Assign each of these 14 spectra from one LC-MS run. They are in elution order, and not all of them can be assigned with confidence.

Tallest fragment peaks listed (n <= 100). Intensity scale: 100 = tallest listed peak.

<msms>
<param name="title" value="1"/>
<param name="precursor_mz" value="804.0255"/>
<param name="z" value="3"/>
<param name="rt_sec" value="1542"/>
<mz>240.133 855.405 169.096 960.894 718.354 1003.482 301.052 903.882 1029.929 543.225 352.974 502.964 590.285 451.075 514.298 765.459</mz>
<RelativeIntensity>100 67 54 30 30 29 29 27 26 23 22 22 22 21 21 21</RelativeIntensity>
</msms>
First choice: PAAIHNGEGTC(+57.02)HYFHQTENAR
Assignment confidence: very likely, 90%
Molecular formula: C102H148N34O33S; Calculated monoisotopic mass: 2409.0669 Da; Error: -5.1 ppm; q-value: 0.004
Annotated peaks:
mz,ion
169.096,b2
240.133,b3
590.285,y5
718.354,y6
855.405,y7
903.882,y15^2+
960.894,y16^2+

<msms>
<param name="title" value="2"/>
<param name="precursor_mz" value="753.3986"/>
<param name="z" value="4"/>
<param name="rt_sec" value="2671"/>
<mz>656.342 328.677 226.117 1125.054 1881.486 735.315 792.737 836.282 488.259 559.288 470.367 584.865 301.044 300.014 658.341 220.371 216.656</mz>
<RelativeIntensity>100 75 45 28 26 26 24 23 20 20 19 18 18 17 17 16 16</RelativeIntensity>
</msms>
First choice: LVPGAPVKPVPAAEAVRN(+0.98)GQAGDGTPAGAANR with an M+1 precursor
Assignment confidence: toss-up, 55%
Not ruled out: other [toss-up, 45%]
Annotated peaks:
mz,ion
226.117,internal PGA
328.677,y7^2+
488.259,y5
559.288,y6
656.342,y7
792.737,y25^3+

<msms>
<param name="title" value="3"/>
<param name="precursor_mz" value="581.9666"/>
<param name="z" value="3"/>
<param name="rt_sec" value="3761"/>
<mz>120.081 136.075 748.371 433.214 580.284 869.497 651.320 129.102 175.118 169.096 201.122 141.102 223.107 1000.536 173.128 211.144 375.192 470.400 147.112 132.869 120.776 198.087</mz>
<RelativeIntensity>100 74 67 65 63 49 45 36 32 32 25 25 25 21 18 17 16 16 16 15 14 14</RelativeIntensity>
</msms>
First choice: KLLFNYTDPAFSNGR with an M+1 precursor
Assignment confidence: very likely, 90%
Molecular formula: C80H119N21O23; Calculated monoisotopic mass: 1741.8788 Da; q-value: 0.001
Annotated peaks:
mz,ion
120.081,immonium F
136.075,immonium Y
141.102,internal PA-CO
169.096,internal PA
175.118,y1
433.214,y4
580.284,y5
651.320,y6
748.371,y7

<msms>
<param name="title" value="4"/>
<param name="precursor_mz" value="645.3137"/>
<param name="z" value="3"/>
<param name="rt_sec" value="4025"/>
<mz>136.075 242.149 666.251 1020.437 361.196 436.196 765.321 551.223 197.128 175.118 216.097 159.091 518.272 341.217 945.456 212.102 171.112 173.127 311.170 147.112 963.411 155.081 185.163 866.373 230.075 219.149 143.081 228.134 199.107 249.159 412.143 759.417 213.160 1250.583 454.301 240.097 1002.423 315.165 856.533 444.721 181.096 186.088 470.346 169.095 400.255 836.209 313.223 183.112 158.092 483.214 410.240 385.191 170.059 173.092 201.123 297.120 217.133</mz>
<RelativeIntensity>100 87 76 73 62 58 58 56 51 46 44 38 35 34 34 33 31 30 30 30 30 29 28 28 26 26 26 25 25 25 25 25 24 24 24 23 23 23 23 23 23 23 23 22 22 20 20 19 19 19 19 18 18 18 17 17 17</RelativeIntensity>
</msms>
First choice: AAVVIMTGGLGPTVDDC(+57.02)TR with an M+1 precursor
Assignment confidence: very likely, 90%
Molecular formula: C80H137N23O28S2; Calculated monoisotopic mass: 1931.9445 Da; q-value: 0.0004
Annotated peaks:
mz,ion
143.081,b2
158.092,y1-NH3
175.118,y1
216.097,internal TGG
228.134,internal GGL
242.149,b3
313.223,a4
341.217,b4
436.196,y3
454.301,b5
551.223,y4
666.251,y5
765.321,y6
866.373,y7
963.411,y8
1002.423,y9-H2O
1020.437,y9

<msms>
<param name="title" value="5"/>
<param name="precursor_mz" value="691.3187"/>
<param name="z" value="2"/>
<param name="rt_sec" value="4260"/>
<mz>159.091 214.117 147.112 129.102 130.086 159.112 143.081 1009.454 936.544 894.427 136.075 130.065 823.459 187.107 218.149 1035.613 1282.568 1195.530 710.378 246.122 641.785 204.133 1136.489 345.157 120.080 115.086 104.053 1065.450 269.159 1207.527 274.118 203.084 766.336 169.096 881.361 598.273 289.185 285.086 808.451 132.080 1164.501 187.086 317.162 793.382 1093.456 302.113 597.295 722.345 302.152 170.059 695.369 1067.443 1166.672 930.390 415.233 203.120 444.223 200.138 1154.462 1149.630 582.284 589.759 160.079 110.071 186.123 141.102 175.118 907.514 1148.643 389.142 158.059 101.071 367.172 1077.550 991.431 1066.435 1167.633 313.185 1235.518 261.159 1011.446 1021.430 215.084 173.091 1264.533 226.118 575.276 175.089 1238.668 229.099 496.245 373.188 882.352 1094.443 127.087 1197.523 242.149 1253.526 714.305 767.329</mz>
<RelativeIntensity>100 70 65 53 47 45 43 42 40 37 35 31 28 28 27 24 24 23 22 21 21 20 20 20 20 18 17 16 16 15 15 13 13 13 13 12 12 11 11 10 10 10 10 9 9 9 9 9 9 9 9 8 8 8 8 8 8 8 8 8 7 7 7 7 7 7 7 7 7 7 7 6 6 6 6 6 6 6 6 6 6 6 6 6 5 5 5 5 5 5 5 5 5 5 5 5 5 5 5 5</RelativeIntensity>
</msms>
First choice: no peptide assigned

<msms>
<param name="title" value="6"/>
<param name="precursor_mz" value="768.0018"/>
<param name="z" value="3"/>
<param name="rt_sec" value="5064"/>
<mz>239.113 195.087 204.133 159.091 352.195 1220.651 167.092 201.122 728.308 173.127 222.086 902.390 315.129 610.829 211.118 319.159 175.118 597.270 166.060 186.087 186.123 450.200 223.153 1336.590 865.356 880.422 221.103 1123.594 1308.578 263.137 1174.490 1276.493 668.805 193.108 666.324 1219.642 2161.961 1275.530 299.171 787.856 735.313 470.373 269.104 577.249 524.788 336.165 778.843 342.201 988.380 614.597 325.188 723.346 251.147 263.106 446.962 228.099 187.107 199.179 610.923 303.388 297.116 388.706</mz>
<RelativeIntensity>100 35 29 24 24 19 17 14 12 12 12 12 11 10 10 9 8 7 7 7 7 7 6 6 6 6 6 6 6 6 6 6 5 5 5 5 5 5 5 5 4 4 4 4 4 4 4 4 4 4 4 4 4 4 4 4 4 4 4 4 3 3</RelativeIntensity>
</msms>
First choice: not identified

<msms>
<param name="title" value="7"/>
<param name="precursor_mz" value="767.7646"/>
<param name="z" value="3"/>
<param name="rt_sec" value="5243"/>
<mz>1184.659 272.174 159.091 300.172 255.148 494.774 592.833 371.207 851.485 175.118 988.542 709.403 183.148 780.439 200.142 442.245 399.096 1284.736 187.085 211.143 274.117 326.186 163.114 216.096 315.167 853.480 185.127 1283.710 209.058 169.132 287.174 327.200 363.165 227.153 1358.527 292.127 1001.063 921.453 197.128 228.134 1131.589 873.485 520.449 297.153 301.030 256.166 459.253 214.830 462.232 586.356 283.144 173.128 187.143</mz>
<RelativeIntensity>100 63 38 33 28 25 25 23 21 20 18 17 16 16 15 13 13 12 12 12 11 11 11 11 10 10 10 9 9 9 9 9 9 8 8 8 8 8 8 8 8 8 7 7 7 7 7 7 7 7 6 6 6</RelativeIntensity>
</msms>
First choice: WLAALFSGAVVPVHAAGLVAGHR with an M+2 precursor
Assignment confidence: very likely, 90%
Molecular formula: C108H167N31O25; Calculated monoisotopic mass: 2298.2749 Da; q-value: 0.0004
Annotated peaks:
mz,ion
159.091,immonium W
169.132,internal VP-CO
175.118,y1
185.127,internal LA
197.128,internal VP
216.096,internal SGA
228.134,internal GAV
256.166,internal LAA
272.174,a2
274.117,internal FSG-H2O
292.127,internal FSG
300.172,b2
315.167,internal SGAV
327.200,internal GAVV
363.165,internal FSGA
371.207,b3
442.245,b4
494.774,y10^2+
592.833,y12^2+
709.403,y7
780.439,y8
851.485,y9
988.542,y10
1184.659,y12
1283.710,y13

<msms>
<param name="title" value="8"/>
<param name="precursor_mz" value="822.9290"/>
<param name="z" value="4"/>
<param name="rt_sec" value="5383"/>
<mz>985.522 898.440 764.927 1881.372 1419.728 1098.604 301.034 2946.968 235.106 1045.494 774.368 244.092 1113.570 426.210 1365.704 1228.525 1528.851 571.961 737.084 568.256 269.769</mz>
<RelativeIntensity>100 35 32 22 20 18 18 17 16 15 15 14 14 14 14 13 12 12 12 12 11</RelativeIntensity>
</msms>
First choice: LREQGAQDFVTASQLDPILAHLEALHESAK with an M+1 precursor
Assignment confidence: toss-up, 60%
Not ruled out: other [toss-up, 40%]
Annotated peaks:
mz,ion
244.092,internal QD
764.927,y14^2+
898.440,b8
1045.494,b9
1528.851,y14

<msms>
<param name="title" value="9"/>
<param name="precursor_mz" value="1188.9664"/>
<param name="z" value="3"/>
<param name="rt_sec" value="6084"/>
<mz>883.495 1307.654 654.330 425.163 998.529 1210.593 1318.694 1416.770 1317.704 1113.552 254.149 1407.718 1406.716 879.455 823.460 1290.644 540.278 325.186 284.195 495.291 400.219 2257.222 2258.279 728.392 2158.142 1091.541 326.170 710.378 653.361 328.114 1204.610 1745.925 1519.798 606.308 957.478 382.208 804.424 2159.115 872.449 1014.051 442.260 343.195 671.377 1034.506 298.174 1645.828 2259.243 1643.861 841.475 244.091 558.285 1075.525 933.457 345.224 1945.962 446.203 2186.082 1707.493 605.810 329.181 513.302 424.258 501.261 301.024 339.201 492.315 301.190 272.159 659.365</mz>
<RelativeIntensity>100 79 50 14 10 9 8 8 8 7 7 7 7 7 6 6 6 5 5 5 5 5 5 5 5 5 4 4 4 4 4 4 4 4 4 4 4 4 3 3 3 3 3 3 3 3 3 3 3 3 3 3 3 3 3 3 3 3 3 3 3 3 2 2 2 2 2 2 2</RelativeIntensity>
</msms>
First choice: AVIGTATGGLPEVIVHEETGLLVPPDDPGALAEAVR with an M+1 precursor
Assignment confidence: very likely, 90%
Molecular formula: C158H259N41O52; Calculated monoisotopic mass: 3562.8883 Da; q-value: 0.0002
Annotated peaks:
mz,ion
254.149,internal IGT-H2O
272.159,internal IGT
284.195,b3
325.186,internal GGLP
326.170,internal PEV
328.114,internal PDD
329.181,internal TGGL
339.201,internal PGAL
343.195,internal IGTA
345.224,y3
424.258,b5-H2O
425.163,internal PPDD
442.260,b5
495.291,b6-H2O
513.302,b6
605.810,y12^2+
606.308,y12^2+ isotope
653.361,b8-H2O
654.330,y13^2+
671.377,b8
710.378,b9-H2O
728.392,b9
823.460,b10-H2O
841.475,b10
883.495,y9
957.478,b20-H2O^2+
998.529,y10
1014.051,b21-H2O^2+
1113.552,y11
1210.593,y12
1290.644,y13-NH3
1307.654,y13
1406.716,y14
1407.718,y14 isotope
1519.798,y15
1645.828,b34^2+
2158.142,b22
2186.082,y21
2257.222,b23

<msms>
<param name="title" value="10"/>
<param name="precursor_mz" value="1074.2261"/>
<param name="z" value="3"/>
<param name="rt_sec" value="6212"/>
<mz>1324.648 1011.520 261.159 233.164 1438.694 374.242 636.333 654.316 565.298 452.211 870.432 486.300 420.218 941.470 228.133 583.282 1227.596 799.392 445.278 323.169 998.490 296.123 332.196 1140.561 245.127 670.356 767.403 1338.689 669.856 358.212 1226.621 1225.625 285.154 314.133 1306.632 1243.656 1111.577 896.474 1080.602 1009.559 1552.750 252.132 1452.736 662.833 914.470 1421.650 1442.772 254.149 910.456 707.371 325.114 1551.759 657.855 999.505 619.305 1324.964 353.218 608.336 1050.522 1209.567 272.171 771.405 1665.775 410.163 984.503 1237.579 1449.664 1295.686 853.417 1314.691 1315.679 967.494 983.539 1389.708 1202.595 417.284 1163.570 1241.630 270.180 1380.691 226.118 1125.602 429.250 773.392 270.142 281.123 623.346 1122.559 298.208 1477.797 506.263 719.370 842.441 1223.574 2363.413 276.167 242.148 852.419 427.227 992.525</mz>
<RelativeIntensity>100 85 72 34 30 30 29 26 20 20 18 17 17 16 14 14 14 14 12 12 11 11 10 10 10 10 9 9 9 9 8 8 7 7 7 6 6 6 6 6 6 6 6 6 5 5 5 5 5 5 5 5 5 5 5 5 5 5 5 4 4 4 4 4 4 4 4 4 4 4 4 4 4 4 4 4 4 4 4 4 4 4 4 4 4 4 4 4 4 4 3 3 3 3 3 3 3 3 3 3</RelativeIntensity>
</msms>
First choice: IFIAPPQELAYAAGLNLNPSEPFIAYGSTR
Assignment confidence: near certain, 99%
Molecular formula: C150H226N36O43; Calculated monoisotopic mass: 3219.6605 Da; Error: -1.2 ppm; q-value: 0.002
Annotated peaks:
mz,ion
226.118,internal PQ
228.133,internal LN
233.164,a2
242.148,internal AGL
245.127,internal PF
261.159,b2
276.167,y2
285.154,internal GLN
296.123,internal PSE-H2O
314.133,internal PSE
323.169,internal PPQ
332.196,internal FIA
358.212,internal PFI
374.242,b3
417.284,a4
420.218,y4
429.250,internal FIAP
445.278,b4
452.211,internal PPQE
506.263,y9^2+
565.298,internal PPQEL
583.282,y5
636.333,internal PPQELA
654.316,y6
662.833,y12^2+
767.403,y7
896.474,b8
914.470,y8
1009.559,b9
1011.520,y9
1080.602,b10
1122.559,y10-H2O
1140.561,y10
1227.596,y11
1243.656,b11
1306.632,y12-H2O
1314.691,b12
1324.648,y12
1421.650,y13-NH3
1438.694,y13
1442.772,b14
1551.759,y14
1552.750,y14 isotope

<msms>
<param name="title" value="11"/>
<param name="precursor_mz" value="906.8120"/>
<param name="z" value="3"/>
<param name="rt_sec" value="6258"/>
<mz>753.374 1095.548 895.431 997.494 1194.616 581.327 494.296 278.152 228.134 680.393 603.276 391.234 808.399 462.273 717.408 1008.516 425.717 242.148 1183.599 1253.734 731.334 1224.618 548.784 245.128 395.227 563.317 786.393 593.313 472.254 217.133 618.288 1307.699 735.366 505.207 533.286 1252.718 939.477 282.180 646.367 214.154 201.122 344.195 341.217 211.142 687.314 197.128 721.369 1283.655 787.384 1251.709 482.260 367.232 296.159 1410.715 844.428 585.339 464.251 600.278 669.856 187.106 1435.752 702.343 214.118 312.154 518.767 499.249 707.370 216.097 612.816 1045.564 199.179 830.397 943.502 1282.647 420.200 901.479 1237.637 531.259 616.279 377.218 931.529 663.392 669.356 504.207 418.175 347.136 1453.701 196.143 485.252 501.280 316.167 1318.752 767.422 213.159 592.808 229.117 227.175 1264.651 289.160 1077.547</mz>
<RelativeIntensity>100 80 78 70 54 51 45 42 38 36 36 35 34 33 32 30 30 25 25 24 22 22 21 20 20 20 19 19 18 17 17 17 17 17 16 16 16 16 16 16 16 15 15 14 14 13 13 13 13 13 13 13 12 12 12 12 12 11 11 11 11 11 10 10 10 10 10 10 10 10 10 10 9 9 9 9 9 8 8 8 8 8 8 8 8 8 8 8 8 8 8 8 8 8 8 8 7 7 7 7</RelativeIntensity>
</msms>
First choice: VSPPTVVSGDPFVQIVSLSSQMALMK with an M+1 precursor
Assignment confidence: near certain, 99%
Molecular formula: C121H201N29O37S2; Calculated monoisotopic mass: 2716.4180 Da; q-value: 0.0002
Annotated peaks:
mz,ion
187.106,b2
278.152,y2
296.159,internal PPT
316.167,internal MAL
341.217,internal VQI
344.195,internal PFV
347.136,internal SQM
391.234,y3
395.227,internal PPTV
418.175,internal SQMA
462.273,y4
464.251,b5-H2O
472.254,internal PFVQ
482.260,b5
494.296,internal PPTVV
563.317,b6-H2O
581.327,b6
585.339,internal PFVQI
593.313,y5
680.393,b7
721.369,y6
767.422,b8
808.399,y7
895.431,y8
939.477,b10
1008.516,y9
1077.547,y10-H2O
1095.548,y10
1183.599,b12
1194.616,y11
1264.651,b13-H2O
1282.647,b13
1283.655,b13 isotope
1307.699,y12
1410.715,b14
1435.752,y13

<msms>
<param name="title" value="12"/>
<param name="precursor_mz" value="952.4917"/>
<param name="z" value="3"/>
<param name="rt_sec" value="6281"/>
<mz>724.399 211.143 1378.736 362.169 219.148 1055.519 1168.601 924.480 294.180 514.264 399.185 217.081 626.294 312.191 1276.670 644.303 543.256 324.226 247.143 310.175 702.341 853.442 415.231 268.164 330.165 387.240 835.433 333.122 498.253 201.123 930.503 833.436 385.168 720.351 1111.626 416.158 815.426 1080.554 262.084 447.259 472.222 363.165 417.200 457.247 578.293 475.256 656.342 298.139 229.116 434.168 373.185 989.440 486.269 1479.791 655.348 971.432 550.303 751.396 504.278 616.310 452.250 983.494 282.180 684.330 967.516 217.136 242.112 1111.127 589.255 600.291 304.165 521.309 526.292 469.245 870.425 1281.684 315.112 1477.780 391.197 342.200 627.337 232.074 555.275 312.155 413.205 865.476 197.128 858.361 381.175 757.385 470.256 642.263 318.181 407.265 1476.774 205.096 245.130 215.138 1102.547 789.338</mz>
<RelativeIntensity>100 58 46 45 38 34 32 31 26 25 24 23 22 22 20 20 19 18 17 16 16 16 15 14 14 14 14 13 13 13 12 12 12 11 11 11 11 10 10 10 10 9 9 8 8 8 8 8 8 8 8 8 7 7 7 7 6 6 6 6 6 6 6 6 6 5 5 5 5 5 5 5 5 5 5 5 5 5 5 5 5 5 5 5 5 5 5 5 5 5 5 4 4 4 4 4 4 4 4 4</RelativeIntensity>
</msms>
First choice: TDLSVGFIPITC(+57.02)ATPIIMAEPLGFYK with an M+1 precursor
Assignment confidence: near certain, 99%
Molecular formula: C133H208N28O37S2; Calculated monoisotopic mass: 2853.4697 Da; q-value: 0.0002
Annotated peaks:
mz,ion
217.081,b2
268.164,internal PLG
294.180,internal PIT-H2O
298.139,internal AEP
304.165,internal VGF
310.175,y2
312.155,b3-H2O
312.191,internal PIT
315.112,internal TC(+57.02)A-H2O
318.181,internal GFI
324.226,internal IPI
330.165,b3
333.122,internal TC(+57.02)A
391.197,internal SVGF
399.185,b4-H2O
415.231,internal GFIP
417.200,b4
434.168,internal TC(+57.02)AT
457.247,y3
472.222,internal PITC(+57.02)
498.253,b5-H2O
514.264,y4
543.256,internal PITC(+57.02)A
555.275,b6-H2O
578.293,internal PLGFY
644.303,internal PITC(+57.02)AT
655.348,internal PIIMAE
702.341,b7-H2O
720.351,b7
724.399,y6
815.426,b8-H2O
833.436,b8
835.433,y7-H2O
853.442,y7
924.480,y8
1055.519,y9
1168.601,y10
1281.684,y11
1378.736,y12
1479.791,y13

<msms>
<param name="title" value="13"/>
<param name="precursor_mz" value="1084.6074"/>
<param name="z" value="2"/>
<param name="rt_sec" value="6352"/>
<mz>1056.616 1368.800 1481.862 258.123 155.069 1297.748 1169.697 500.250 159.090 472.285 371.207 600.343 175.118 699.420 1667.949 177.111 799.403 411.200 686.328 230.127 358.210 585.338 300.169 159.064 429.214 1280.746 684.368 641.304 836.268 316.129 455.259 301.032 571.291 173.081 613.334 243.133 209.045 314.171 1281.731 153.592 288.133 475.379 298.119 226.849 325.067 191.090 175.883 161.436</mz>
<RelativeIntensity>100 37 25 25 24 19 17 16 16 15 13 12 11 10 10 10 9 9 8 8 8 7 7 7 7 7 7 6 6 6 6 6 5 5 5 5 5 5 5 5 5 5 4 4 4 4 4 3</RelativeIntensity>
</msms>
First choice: WAIEWLAQLPFLVQPTVR with an M+1 precursor
Assignment confidence: near certain, 99%
Molecular formula: C106H159N25O24; Calculated monoisotopic mass: 2166.1990 Da; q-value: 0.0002
Annotated peaks:
mz,ion
159.090,immonium W
175.118,y1
230.127,a2
243.133,internal IE
258.123,b2
288.133,internal EW-CO
298.119,internal EW-H2O
300.169,internal WL
314.171,internal AIE
316.129,internal EW
358.210,y3-NH3
371.207,b3
411.200,internal IEW-H2O
429.214,internal IEW
455.259,y4-NH3
472.285,y4
500.250,b4
585.338,internal PFLVQ
600.343,y5
686.328,b5
699.420,y6
799.403,b6
1056.616,y9
1169.697,y10
1280.746,y11-NH3
1297.748,y11
1368.800,y12
1481.862,y13
1667.949,y14

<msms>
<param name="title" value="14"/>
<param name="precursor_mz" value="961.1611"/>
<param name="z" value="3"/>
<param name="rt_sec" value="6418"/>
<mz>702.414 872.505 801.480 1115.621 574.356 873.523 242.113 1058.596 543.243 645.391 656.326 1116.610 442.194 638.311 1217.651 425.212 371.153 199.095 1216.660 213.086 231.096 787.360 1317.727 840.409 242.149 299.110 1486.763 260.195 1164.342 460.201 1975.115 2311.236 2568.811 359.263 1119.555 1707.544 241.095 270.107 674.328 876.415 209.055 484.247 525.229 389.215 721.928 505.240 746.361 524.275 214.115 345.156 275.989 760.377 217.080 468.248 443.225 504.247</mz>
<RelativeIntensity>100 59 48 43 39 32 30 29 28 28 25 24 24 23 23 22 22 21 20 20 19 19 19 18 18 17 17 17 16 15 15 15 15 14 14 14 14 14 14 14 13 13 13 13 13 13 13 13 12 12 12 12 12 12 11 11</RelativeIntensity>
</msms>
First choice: SATEATLMAIQFLDATTGWAVGAGGTVLK with an M+1 precursor
Assignment confidence: near certain, 98%
Molecular formula: C128H206N32O41S; Calculated monoisotopic mass: 2879.4739 Da; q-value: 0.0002
Annotated peaks:
mz,ion
213.086,internal TE-H2O
231.096,internal TE
242.113,b3-H2O
242.149,internal IQ
260.195,y2
345.156,internal TGW
359.263,y3
371.153,b4-H2O
389.215,internal IQF
442.194,b5-H2O
460.201,b5
504.247,internal QFLD
543.243,b6-H2O
574.356,y6
645.391,y7
656.326,b7-H2O
674.328,b7
702.414,y8
787.360,b8-H2O
801.480,y9
872.505,y10
876.415,b9
1058.596,y11
1115.621,y12
1216.660,y13
1317.727,y14
1486.763,y16-NH3

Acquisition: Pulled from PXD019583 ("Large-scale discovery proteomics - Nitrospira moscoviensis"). The analysed material came from Nitrospira moscoviensis. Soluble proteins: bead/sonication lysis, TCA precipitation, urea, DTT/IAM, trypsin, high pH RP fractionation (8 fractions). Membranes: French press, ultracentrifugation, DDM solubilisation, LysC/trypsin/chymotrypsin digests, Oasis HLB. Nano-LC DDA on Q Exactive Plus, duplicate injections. Sample conditions: run type: fraction series; strain: M-1; genome: NZ_CP011801.1; material: cells; medium: NOB mineral salts medium with nitrite; setting: membrane bioreactor, steady state; extract: soluble protein fraction, high pH reversed-phase fractionated; fraction: high pH fraction 8. The protease used was trypsin.